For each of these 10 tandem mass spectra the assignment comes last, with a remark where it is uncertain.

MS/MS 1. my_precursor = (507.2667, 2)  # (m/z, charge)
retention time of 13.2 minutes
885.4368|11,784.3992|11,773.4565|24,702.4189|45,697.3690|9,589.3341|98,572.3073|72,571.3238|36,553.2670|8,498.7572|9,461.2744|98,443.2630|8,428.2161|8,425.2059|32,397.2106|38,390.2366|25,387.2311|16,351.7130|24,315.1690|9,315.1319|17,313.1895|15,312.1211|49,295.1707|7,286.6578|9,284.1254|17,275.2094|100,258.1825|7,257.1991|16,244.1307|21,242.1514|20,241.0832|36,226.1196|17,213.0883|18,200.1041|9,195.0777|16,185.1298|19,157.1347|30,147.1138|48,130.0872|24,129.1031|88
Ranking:
1. (-18.01)-EEALQADKK, probability 75%
Annotation: 147.1138 -> y1, 275.2094 -> y2, 390.2366 -> y3, 461.2744 -> y4, 589.3341 -> y5, 295.1707 -> y5++, 702.4189 -> y6, 351.7130 -> y6++, 773.4565 -> y7, 387.2311 -> y7++, 241.0832 -> b2, 312.1211 -> b3, 425.2059 -> b4, 553.2670 -> b5, 129.1031 -> y1-H2O, 130.0872 -> y1-NH3, 257.1991 -> y2-H2O, 258.1825 -> y2-NH3, 443.2630 -> y4-H2O, 571.3238 -> y5-H2O, 572.3073 -> y5-NH3, 286.6578 -> y5-NH3++, 213.0883 -> a2, 284.1254 -> a3, 397.2106 -> a4, 498.7572 -> precursor-NH3++, 157.1347 -> int AL-CO, 185.1298 -> int AL, 200.1041 -> int QA, 242.1514 -> int LQ, 244.1307 -> int DK, 313.1895 -> int ALQ, 315.1319 -> int QAD, 315.1690 -> int ADK, 428.2161 -> int LQAD

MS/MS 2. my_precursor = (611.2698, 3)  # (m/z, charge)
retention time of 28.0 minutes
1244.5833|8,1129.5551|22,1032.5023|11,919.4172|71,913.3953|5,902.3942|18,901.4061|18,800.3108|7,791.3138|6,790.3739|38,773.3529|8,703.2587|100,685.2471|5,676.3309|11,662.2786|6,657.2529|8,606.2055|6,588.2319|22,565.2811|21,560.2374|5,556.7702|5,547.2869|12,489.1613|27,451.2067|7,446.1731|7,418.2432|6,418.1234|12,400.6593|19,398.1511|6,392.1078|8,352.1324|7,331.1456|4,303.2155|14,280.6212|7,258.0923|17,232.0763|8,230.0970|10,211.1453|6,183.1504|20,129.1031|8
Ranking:
1. PC(+57.02)C(+57.02)AVDPIENEEDRK, probability 99%
Cleavages seen: 12 of 14
Annotation: 303.2155 -> y2, 418.2432 -> y3, 547.2869 -> y4, 676.3309 -> y5, 790.3739 -> y6, 919.4172 -> y7, 1032.5023 -> y8, 1129.5551 -> y9, 565.2811 -> y9++, 1244.5833 -> y10, 258.0923 -> b2, 418.1234 -> b3, 489.1613 -> b4, 588.2319 -> b5, 703.2587 -> b6, 800.3108 -> b7, 913.3953 -> b8, 129.1031 -> y1-H2O, 773.3529 -> y6-NH3, 901.4061 -> y7-H2O, 902.3942 -> y7-NH3, 451.2067 -> y7-H2O++, 556.7702 -> y9-NH3++, 685.2471 -> b6-H2O, 230.0970 -> a2, 560.2374 -> a5, 183.1504 -> int PI-CO, 211.1453 -> int PI, 232.0763 -> int C(+57.02)A, 331.1456 -> int C(+57.02)AV, 392.1078 -> int C(+57.02)C(+57.02)A, 446.1731 -> int C(+57.02)AVD

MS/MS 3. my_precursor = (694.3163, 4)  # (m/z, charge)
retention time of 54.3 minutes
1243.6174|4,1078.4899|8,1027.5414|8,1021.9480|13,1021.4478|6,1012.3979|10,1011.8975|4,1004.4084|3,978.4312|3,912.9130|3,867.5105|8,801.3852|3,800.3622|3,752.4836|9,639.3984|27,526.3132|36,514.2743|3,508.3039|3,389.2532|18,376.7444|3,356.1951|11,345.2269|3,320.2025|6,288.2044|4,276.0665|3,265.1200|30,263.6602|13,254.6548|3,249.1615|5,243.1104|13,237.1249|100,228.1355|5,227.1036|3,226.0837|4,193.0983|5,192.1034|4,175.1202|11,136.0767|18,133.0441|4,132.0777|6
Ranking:
1. TYINQLSMNSPEMSEC(+57.02)DILHTLR with a sodium ion in place of a proton (+21.982 Da); the site is not settled, probability 90%
Annotation: 175.1202 -> y1, 288.2044 -> y2, 389.2532 -> y3, 526.3132 -> y4, 263.6602 -> y4++, 639.3984 -> y5, 320.2025 -> y5++, 752.4836 -> y6, 376.7444 -> y6++, 867.5105 -> y7, 1027.5414 -> y8, 514.2743 -> y8++, 1243.6174 -> y10, 1021.4478 -> y17++, 265.1200 -> b2, 508.3039 -> y4-H2O, 254.6548 -> y4-H2O++, 237.1249 -> a2, 228.1355 -> int IN, 243.1104 -> int NQ, 276.0665 -> int C(+57.02)D, 356.1951 -> int INQ, 133.0441 -> imm(C(cam)), 136.0767 -> imm(Y), 1021.9480 -> y17++ iso1

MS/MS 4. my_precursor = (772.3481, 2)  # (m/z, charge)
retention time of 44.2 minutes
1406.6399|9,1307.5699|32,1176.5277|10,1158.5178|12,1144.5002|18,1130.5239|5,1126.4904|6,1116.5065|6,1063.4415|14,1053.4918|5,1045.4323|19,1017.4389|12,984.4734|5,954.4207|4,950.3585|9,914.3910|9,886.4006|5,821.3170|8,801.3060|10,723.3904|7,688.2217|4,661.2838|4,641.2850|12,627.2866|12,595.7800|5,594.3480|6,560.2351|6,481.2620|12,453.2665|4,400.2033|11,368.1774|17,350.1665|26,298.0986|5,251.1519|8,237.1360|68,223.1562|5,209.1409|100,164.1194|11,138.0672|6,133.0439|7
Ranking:
1. HVMILEC(+57.02)TC(+57.02)HIM, probability 99%
Cleavages seen: 10 of 11
Cleavage: one end was not made by the enzyme
Annotation: 400.2033 -> y3, 560.2351 -> y4, 661.2838 -> y5, 821.3170 -> y6, 950.3585 -> y7, 1063.4415 -> y8, 1176.5277 -> y9, 1307.5699 -> y10, 1406.6399 -> y11, 237.1360 -> b2, 368.1774 -> b3, 481.2620 -> b4, 594.3480 -> b5, 723.3904 -> b6, 984.4734 -> b8, 1144.5002 -> b9, 641.2850 -> b10++, 1045.4323 -> y8-H2O, 1158.5178 -> y9-H2O, 350.1665 -> b3-H2O, 1126.4904 -> b9-H2O, 209.1409 -> a2, 453.2665 -> a4, 1116.5065 -> a9, 223.1562 -> int HI-CO, 251.1519 -> int HI, 298.0986 -> int C(+57.02)H, 133.0439 -> imm(C(cam))

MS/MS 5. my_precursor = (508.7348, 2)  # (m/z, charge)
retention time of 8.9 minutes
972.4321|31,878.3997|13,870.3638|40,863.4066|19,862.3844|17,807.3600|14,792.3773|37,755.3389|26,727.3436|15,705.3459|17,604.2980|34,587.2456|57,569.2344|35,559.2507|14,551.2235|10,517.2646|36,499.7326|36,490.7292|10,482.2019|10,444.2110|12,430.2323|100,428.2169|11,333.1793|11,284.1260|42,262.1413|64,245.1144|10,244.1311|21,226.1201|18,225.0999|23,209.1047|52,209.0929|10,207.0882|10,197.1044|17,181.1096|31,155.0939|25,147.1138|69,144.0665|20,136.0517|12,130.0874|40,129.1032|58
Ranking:
1. H(+15.99)ASTSSPADK, probability 75%
Annotation: 147.1138 -> y1, 262.1413 -> y2, 333.1793 -> y3, 430.2323 -> y4, 517.2646 -> y5, 604.2980 -> y6, 705.3459 -> y7, 792.3773 -> y8, 225.0999 -> b2, 587.2456 -> b6, 755.3389 -> b8, 870.3638 -> b9, 129.1032 -> y1-H2O, 130.0874 -> y1-NH3, 244.1311 -> y2-H2O, 245.1144 -> y2-NH3, 207.0882 -> b2-H2O, 482.2019 -> b5-H2O, 569.2344 -> b6-H2O, 197.1044 -> a2, 559.2507 -> a6, 727.3436 -> a8, 499.7326 -> precursor-H2O++, 284.1260 -> int PAD

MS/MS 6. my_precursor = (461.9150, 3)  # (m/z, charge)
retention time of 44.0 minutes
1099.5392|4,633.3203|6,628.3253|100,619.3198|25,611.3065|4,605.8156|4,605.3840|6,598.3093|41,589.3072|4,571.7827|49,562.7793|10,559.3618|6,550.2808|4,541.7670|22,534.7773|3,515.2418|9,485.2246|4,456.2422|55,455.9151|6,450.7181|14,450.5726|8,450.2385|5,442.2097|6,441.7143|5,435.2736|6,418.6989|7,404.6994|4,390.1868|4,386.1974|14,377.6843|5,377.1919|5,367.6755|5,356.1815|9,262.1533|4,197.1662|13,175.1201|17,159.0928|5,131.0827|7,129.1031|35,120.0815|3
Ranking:
1. KLLEEQGIFLR with a calcium ion in place of two protons (+37.947 Da); the site is not settled, probability 90%
Annotation: 175.1201 -> y1, 435.2736 -> y3, 605.3840 -> y5, 450.7181 -> y7++, 515.2418 -> y8++, 571.7827 -> y9++, 628.3253 -> y10++, 390.1868 -> b6++, 418.6989 -> b7++, 441.7143 -> y7-H2O++, 442.2097 -> y7-NH3++, 562.7793 -> y9-H2O++, 619.3198 -> y10-H2O++, 455.9151 -> precursor-H2O+++, 456.2422 -> precursor-NH3+++, 120.0815 -> imm(F)

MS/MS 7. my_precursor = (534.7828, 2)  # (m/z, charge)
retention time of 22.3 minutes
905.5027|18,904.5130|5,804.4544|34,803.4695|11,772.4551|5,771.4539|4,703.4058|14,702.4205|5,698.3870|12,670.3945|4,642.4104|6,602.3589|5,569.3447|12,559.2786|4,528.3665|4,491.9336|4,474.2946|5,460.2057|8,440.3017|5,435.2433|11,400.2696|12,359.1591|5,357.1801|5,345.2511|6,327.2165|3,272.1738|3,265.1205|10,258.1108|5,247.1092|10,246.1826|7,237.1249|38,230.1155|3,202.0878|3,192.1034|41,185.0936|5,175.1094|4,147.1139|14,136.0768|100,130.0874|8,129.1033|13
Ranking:
1. YTTTQQ(+0.98)VVK, probability 95%
2. YTTTQ(+0.98)QVVK, probability 5%
The site of the modification is ambiguous.
Cleavages seen: 8 of 8
Annotation for the first candidate: 147.1139 -> y1, 246.1826 -> y2, 345.2511 -> y3, 474.2946 -> y4, 602.3589 -> y5, 703.4058 -> y6, 804.4544 -> y7, 905.5027 -> y8, 265.1205 -> b2, 129.1033 -> y1-H2O, 130.0874 -> y1-NH3, 247.1092 -> b2-H2O, 237.1249 -> a2, 230.1155 -> int TQ, 258.1108 -> int QQ(+0.98), 357.1801 -> int QQ(+0.98)V, 359.1591 -> int TQQ(+0.98), 460.2057 -> int TTQQ(+0.98), 136.0768 -> imm(Y)

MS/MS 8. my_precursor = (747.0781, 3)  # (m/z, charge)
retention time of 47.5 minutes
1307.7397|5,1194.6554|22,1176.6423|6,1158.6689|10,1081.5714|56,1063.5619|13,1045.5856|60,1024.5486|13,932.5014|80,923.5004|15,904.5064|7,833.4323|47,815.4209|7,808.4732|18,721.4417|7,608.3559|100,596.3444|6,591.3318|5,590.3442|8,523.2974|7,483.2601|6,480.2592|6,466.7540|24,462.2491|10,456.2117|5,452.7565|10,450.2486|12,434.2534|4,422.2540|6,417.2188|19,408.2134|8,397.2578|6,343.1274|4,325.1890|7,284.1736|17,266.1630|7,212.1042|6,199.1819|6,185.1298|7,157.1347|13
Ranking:
1. AIQHPGTQVLIGTDSIPNLHK, probability 99%
Cleavages seen: 13 of 20
Cleavage: one end was not made by the enzyme
Annotation: 284.1736 -> y2, 397.2578 -> y3, 608.3559 -> y5, 721.4417 -> y6, 808.4732 -> y7, 923.5004 -> y8, 462.2491 -> y8++, 1024.5486 -> y9, 1081.5714 -> y10, 1194.6554 -> y11, 1307.7397 -> y12, 185.1298 -> b2, 450.2486 -> b4, 833.4323 -> b8, 417.2188 -> b8++, 932.5014 -> b9, 466.7540 -> b9++, 1045.5856 -> b10, 523.2974 -> b10++, 1158.6689 -> b11, 266.1630 -> y2-H2O, 591.3318 -> y5-NH3, 1063.5619 -> y10-H2O, 1176.6423 -> y11-H2O, 815.4209 -> b8-H2O, 408.2134 -> b8-H2O++, 157.1347 -> a2, 422.2540 -> a4, 904.5064 -> a9, 212.1042 -> int PN, 325.1890 -> int IPN, 483.2601 -> int PGTQV, 596.3444 -> int PGTQVL

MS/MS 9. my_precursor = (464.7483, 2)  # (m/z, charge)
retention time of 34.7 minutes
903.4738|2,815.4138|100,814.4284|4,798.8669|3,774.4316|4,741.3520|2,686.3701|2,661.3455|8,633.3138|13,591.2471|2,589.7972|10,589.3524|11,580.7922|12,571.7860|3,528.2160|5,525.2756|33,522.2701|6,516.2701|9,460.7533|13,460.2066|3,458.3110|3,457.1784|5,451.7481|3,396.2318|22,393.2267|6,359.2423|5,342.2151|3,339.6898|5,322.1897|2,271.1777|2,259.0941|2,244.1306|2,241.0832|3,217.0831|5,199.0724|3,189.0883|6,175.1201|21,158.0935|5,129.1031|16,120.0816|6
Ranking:
1. IQ(-17.03)DMVAIR, probability 65%
Annotation: 175.1201 -> y1, 359.2423 -> y3, 458.3110 -> y4, 589.3524 -> y5, 815.4138 -> y7, 158.0935 -> y1-NH3, 271.1777 -> y2-NH3, 342.2151 -> y3-NH3, 686.3701 -> y6-H2O, 457.1784 -> int Q(-17.03)DMV

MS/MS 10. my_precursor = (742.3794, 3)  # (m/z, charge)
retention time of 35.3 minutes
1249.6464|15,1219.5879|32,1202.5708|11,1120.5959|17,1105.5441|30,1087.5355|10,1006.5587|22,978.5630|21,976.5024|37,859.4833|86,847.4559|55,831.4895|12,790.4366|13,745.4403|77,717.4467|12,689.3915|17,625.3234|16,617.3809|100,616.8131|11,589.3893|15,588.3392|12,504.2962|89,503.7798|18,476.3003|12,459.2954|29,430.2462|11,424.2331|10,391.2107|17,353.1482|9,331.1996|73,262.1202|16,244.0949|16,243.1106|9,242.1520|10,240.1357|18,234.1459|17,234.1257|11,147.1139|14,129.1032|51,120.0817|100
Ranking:
1. RAYLLQNFNEEGTTEKPSK, probability 99%
Cleavages seen: 16 of 18
Cleavage: one end was not made by the enzyme
Annotation: 147.1139 -> y1, 234.1459 -> y2, 331.1996 -> y3, 459.2954 -> y4, 588.3392 -> y5, 689.3915 -> y6, 790.4366 -> y7, 847.4559 -> y8, 424.2331 -> y8++, 976.5024 -> y9, 1105.5441 -> y10, 1219.5879 -> y11, 391.2107 -> b3, 504.2962 -> b4, 617.3809 -> b5, 745.4403 -> b6, 859.4833 -> b7, 430.2462 -> b7++, 1006.5587 -> b8, 503.7798 -> b8++, 1120.5959 -> b9, 1249.6464 -> b10, 625.3234 -> b10++, 129.1032 -> y1-H2O, 1087.5355 -> y10-H2O, 1202.5708 -> y11-NH3, 616.8131 -> b10-NH3++, 476.3003 -> a4, 589.3893 -> a5, 717.4467 -> a6, 831.4895 -> a7, 978.5630 -> a8, 234.1257 -> int NF-CO, 242.1520 -> int LQ, 243.1106 -> int QN, 244.0949 -> int NE, 262.1202 -> int NF, 120.0817 -> imm(F)

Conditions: The digest was prepared with trypsin. The instrument was Orbitrap Exploris 480, and the fragmentation method was HCD.